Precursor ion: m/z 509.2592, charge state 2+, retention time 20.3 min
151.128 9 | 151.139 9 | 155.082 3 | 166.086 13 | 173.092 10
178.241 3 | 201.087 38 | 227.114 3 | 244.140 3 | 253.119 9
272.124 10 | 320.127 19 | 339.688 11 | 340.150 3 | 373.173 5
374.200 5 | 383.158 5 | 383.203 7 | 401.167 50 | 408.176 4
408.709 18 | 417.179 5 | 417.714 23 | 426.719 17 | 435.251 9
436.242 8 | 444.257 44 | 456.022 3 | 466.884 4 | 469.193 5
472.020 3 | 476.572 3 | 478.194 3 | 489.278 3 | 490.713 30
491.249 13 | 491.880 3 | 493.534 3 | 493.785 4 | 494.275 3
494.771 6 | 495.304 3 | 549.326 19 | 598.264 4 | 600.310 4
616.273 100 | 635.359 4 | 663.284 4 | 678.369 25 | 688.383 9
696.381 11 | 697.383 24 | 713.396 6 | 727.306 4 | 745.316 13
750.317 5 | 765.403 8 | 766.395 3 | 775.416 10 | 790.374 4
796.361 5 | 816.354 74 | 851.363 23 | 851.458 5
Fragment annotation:
* 166.086 = y1
* 253.119 = y2
* 339.688 = b6^2
* 340.150 = y3
* 374.200 = b7-H2O^2
* 383.203 = b7^2
* 417.714 = b8-H2O^2
* 426.719 = b8^2
* 436.242 = b4
* 469.193 = y4
* 549.326 = b5
* 678.369 = b6
* 765.403 = b7
* 790.374 = y7
Matches:
1) ARHALESSF - 0.99
Formula: C44H68N14O14; Precursor mass error: -0.1 ppm; Intensity explained: 20%; Cleavages seen: 6 of 8; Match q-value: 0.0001; Species: Homo sapiens; Neutral mass: 1016.504 Da
Apparently also in the isolation window: AEAEPEHSF (2+, m/z 508.72): b2 201.087, b3 272.124, b4 401.167, y5 616.273, y6 745.316, y7 816.354

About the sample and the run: Taxon: Homo sapiens. Recorded for this sample: material: CD34-enriched hematopoietic progenitor cells from mobilized blood; clinical group: benign (no hematological malignancy); extract: HLA class I peptides (W6/32 immunoaffinity); method: nano-LC-MS/MS, Orbitrap Fusion Lumos, CID, positive. Was there a digestion step? No, the peptides were measured without protease treatment. Ions fragmented via CID.